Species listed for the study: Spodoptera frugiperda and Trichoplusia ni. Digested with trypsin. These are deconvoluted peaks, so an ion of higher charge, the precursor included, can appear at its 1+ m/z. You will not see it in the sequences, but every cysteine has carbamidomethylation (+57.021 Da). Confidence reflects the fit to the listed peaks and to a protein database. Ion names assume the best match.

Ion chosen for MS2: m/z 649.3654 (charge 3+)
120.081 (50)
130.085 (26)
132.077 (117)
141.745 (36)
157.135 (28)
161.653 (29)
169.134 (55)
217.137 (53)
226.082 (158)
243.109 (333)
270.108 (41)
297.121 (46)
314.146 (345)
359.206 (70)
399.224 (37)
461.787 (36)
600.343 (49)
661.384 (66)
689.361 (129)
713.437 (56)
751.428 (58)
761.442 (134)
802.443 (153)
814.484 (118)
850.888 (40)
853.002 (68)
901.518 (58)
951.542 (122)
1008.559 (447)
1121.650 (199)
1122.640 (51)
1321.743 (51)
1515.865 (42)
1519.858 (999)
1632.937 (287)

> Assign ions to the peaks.
y3	359.206
y5	600.343
y6	713.437
y7	814.484
y8	951.542
y9	1008.559
y10	1121.650
y12	1321.743
y12(2+)	661.384
y14	1519.858
y15	1632.937
b2	243.109
b3	314.146
y7-17(2+)	399.224
y14-18(2+)	751.428
b2-17	226.082
b3-17	297.121

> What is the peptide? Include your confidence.
NQALPTSILGHTLLQPSR
Confidence: 99%